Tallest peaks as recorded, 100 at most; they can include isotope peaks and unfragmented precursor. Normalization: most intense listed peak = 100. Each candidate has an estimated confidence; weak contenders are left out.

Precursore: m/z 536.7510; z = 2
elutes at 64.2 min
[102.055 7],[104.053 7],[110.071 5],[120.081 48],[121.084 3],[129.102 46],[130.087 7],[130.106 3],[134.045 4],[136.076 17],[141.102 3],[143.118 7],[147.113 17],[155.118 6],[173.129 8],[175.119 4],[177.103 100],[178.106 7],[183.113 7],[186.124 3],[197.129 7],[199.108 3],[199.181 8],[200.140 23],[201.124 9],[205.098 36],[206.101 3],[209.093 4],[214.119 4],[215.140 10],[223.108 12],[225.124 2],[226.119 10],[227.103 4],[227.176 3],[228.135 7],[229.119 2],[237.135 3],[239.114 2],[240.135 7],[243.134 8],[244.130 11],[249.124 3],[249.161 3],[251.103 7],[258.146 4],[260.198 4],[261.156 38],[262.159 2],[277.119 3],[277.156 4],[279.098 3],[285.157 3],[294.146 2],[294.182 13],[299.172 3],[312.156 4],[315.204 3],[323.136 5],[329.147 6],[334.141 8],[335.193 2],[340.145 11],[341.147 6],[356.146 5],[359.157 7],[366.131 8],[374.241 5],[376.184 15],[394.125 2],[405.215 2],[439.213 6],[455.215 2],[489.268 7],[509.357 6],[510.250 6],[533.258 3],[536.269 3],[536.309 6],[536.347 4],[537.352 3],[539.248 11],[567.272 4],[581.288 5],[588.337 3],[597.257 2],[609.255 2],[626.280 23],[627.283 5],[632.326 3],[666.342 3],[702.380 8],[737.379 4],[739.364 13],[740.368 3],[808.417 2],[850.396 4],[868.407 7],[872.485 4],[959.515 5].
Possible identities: {"GFELSYDNK": "secure"}
PTMs: none
Chemical formula: C48H69N11O17
Error: +0.1 ppm
Matched intensity: 60%
Cleavages seen: 7 of 8
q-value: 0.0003
Taxon: Fusobacterium nucleatum
Measured neutral mass: 1071.487 Da
Residues the ladder does not order: G1-F2
Peak identities: 177.103 a2+, 120.081 F immonium, 129.102 y1-H2O+, 261.156 y2+, 205.098 b2+, 626.280 y5+, 136.076 Y immonium, 147.113 y1+, 376.184 y3+, 739.364 y6+, 223.108 int SY-CO, 244.130 y2-NH3+, 539.248 y4+, 215.140 int EL-CO, 243.134 int EL, 366.131 int SYD, 334.141 b3+, 130.087 y1-NH3+, 102.055 E immonium, 251.103 int SY, 178.106 a2+ isotope, 868.407 y7+, 359.157 y3-NH3+, 627.283 y5+ isotope, 850.396 y7-H2O+, 279.098 int YD, 121.084 F immonium isotope, 130.106 y1-H2O+ isotope, 249.124 int FE-CO, 206.101 b2+ isotope, 277.119 int FE, 740.368 y6+ isotope, 609.255 y5-NH3+, 225.124 int EL-H2O, 262.159 y2+ isotope
Looks chimeric with: LSGINVDINK (2+, m/z 536.80): 201.124 b2+, 258.146 b3+, 374.241 y3+, 489.268 y4+, 588.337 y5+, 702.380 y6+, 872.485 y8+, 959.515 y9+

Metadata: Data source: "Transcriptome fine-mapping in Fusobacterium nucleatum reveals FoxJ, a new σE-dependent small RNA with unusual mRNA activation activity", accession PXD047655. Sampled organism(s): Fusobacterium nucleatum subsp. nucleatum ATCC 23726. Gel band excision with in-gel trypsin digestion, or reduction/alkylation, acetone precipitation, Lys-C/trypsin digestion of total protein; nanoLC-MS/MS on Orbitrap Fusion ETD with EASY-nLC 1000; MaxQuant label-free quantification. Sample conditions: strain: ATCC 23726; material: cells; genome: NZ_CP028109.1. Protein digestion was performed with trypsin. Acquisition: HCD on Orbitrap Fusion.